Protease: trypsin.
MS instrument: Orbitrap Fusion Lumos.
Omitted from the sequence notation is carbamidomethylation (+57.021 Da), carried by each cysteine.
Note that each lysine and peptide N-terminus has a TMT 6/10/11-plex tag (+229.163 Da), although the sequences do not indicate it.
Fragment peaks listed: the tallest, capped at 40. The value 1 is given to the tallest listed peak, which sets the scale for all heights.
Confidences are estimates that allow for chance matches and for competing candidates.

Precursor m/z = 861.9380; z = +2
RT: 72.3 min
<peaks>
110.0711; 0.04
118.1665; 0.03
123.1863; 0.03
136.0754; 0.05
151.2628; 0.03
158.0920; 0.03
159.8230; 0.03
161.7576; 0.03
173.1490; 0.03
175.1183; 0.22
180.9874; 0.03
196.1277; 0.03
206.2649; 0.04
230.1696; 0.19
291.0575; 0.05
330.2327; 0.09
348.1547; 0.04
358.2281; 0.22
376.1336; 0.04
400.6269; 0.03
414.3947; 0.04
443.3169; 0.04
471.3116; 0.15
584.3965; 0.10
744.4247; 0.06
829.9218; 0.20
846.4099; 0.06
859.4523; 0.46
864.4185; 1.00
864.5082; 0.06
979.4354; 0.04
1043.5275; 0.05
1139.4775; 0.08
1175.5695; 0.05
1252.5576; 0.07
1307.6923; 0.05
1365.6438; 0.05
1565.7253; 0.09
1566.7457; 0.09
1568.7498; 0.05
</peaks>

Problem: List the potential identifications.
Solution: QLICDPSYVQDR
Estimated probability: 99%
Lower-ranked matches: n/a

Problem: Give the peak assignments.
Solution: 175.1183 -> y1, 864.4185 -> y7, 1139.4775 -> y9, 1252.5576 -> y10, 1365.6438 -> y11, 358.2281 -> b1, 471.3116 -> b2, 584.3965 -> b3, 744.4247 -> b4, 859.4523 -> b5, 1043.5275 -> b7, 158.0920 -> y1-NH3, 846.4099 -> y7-H2O, 330.2327 -> a1, 443.3169 -> a2, 348.1547 -> internal PSY, 136.0754 -> immonium Y, 230.1696 -> intact tag

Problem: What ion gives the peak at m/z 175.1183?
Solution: Assignment for m/z 175.1183: y1, i.e. the last residue (R), charge 1+.

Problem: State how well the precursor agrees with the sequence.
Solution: Compared with the calculated m/z (861.9378), the error amounts to +0.3 ppm.

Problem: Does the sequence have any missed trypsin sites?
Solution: The peptide contains none.

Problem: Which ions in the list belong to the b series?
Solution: b1, b2, b3, b4, b5 and b7.